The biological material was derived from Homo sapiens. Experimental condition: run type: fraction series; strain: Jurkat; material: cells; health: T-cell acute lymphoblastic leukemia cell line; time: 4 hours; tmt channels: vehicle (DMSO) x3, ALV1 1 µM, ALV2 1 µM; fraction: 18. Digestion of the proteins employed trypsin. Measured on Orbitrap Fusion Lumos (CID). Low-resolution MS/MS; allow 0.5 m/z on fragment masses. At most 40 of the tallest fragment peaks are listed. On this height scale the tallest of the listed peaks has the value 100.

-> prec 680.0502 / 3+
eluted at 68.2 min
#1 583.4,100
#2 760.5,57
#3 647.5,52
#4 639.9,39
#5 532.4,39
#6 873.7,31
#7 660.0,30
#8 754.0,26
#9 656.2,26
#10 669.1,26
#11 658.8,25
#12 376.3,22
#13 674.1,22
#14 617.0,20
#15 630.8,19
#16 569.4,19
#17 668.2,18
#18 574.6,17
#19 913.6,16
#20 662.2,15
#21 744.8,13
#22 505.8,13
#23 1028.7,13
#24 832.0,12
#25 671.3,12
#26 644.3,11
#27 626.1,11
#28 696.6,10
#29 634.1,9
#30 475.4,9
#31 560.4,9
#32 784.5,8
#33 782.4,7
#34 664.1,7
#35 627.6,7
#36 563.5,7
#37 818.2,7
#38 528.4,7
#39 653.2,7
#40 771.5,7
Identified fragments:
  376.3 y1
  475.4 y2
  505.8 y7(2+) or b7-H2O(2+)
  528.4 b3
  532.4 y3
  563.5 y8(2+)
  574.6 b8-H2O(2+)
  583.4 b8(2+)
  639.9 b9(2+)
  647.5 y4
  674.1 p-H2O(3+)
  696.6 b10(2+)
  754.0 b11(2+)
  760.5 y5
  782.4 b12(2+)
  784.5 b5
  832.0 b13(2+)
  873.7 y6
  913.6 b6
  1028.7 b7
Call: (tmt)-NALQQEN(deam)HIIDGVK(tmt)
Confidence: confident
Other possibilities: nothing close
PTMs: a TMT 6/10/11-plex tag on the N-terminus, deamidation on N7 and a TMT 6/10/11-plex tag on K14
Calculated mass: 2037.1260 Da
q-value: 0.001
Taxon: Homo sapiens
Measured neutral mass: 2037.129 Da
Residues the ladder does not order: N1-L3